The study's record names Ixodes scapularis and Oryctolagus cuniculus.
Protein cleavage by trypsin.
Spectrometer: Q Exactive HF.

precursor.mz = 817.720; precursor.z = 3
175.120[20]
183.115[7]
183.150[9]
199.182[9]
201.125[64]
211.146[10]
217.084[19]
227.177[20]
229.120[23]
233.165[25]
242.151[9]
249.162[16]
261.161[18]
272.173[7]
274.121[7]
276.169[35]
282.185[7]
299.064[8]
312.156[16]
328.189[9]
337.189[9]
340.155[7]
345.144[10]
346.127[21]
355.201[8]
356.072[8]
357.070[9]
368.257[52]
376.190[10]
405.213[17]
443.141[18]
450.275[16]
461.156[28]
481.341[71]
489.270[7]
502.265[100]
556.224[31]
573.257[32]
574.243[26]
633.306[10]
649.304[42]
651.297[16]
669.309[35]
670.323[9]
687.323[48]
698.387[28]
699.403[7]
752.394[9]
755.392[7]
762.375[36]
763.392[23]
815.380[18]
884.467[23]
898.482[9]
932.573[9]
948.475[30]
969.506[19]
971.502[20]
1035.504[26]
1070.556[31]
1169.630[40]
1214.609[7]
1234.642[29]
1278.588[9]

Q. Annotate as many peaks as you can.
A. 175.120 is y1 +R; 276.169 is y2 +T; 405.213 is y3 +E; 502.265 is y4 +P; 649.304 is y5 +M(ox); 948.475 is y7 +WL; 1035.504 is y8 +S; 229.120 is b2 +DI; 573.257 is b5 +TNE; 815.380 is b7 +IE; 698.387 is y6-CH4SO; 884.467 is y7-CH4SO; 971.502 is y8-CH4SO; 1214.609 is y10-CH4SO; 312.156 is b3-H2O; 556.224 is b5-NH3; 669.309 is b6-NH3; 201.125 is a2; 345.144 is TNE internal

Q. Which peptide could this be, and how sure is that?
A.
1. DITNEIELNMGWSWLM(ox)PETR, 0.99

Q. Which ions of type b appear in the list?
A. b2, b5 and b7.

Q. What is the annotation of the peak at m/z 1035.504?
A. m/z 1035.504, ion y8, the last 8 residues (SWLMPETR), charge 1+.